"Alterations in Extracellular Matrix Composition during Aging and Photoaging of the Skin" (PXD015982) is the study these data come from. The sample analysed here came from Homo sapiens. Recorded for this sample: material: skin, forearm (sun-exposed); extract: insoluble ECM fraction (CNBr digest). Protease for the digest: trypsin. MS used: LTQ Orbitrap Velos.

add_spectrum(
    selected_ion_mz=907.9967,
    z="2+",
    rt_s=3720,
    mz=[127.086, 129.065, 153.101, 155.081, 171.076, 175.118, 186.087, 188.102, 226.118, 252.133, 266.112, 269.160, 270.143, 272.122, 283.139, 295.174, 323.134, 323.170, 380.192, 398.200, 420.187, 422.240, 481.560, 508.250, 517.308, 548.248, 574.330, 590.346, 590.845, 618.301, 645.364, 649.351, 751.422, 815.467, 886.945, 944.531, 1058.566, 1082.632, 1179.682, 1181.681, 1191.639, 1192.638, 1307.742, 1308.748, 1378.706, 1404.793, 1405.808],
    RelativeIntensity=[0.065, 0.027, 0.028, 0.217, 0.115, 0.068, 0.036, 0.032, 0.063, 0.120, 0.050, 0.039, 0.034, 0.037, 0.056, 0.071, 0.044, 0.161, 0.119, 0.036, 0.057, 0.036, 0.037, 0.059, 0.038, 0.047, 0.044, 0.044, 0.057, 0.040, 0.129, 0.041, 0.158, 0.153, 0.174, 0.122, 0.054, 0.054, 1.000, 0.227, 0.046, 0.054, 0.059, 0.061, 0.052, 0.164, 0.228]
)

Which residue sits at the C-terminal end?
Residue: arginine (R).

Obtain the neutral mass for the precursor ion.
1813.979 Da, calculated as (m/z − 1.00728) × 2.

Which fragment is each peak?
175.118 [y1+ +R]; 517.308 [y5+]; 574.330 [y6+ +G]; 645.364 [y7+ +A]; 815.467 [y9+ +GI]; 1082.632 [y12+ +GPL]; 1179.682 [y13+ +P]; 590.346 [y13++]; 1307.742 [y15+ +GA]; 1404.793 [y16+ +P]; 751.422 [y17++ +P]; 129.065 [b2+ +GA]; 508.250 [b6+]; 548.248 [b7-NH3+]; 618.301 [b8-H2O+]; 127.086 [int GP-CO]; 155.081 [int GP]; 186.087 [int QG]; 226.118 [int PGA]; 252.133 [int GPP]; 283.139 [int QGP]; 323.170 [int PPGA]; 380.192 [int QGPP]; 422.240 [int PGPLG]; 590.845 [y13++ isotope]; 1308.748 [y15+ isotope]; 1405.808 [y16+ isotope]

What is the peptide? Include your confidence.
GAQGPPGAPGPLGIAGITGAR 99%